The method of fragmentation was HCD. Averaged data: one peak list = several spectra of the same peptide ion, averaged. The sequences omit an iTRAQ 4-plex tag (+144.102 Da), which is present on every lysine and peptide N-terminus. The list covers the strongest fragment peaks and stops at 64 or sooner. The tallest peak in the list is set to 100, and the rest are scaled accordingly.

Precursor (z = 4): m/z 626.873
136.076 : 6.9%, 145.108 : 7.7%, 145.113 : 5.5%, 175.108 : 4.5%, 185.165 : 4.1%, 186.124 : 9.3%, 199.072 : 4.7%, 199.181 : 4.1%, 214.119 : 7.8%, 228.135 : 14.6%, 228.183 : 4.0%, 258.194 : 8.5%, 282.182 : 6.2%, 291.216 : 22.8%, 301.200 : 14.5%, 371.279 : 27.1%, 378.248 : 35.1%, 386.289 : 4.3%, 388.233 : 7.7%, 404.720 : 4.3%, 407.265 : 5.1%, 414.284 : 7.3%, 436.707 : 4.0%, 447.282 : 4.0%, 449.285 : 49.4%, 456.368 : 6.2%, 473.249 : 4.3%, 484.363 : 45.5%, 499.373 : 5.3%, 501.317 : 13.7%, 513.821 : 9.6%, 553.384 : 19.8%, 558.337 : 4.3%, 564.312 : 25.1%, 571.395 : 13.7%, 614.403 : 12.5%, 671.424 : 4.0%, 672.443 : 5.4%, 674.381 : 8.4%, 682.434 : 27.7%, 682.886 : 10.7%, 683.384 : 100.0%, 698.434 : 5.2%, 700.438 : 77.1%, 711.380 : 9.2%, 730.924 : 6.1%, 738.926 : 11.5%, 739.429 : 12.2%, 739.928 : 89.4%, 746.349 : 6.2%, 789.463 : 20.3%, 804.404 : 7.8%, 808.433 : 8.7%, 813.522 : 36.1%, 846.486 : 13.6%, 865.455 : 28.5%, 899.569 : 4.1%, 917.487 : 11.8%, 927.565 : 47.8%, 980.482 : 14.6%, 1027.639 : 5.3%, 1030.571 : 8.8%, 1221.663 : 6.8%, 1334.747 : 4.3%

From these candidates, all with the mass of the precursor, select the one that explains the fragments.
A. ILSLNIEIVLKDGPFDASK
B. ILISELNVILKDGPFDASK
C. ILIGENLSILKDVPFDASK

B; ILISELNVILKDGPFDASK. Count of matched b and y ions: 15 for A, 21 for B and 11 for C.

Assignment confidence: 99%
Peak identities: intact tag = 145.108; int(NV-CO) = 186.124; int(NV) = 214.119; int(LN) = 228.135; b1 = 258.194; y1 = 291.216; b2 = 371.279; y2 = 378.248; int(LK) = 386.289; int(KD) = 388.233; y6++ = 404.720; y3 = 449.285; a3 = 456.368; b3 = 484.363; int(ILK) = 499.373; int(LKD) = 501.317; b4-H2O = 553.384; int(LKDG) = 558.337; y4 = 564.312; b4 = 571.395; int(ILKD) = 614.403; a5 = 672.443; y16+++ = 674.381; y10++ = 683.384; b5 = 700.438; y5 = 711.380; y11-H2O++ = 730.924; y11++ = 739.928; y12++ = 789.463; y6 = 808.433; b6 = 813.522; y13++ = 846.486; y7 = 865.455; a7 = 899.569; b7 = 927.565; y8 = 980.482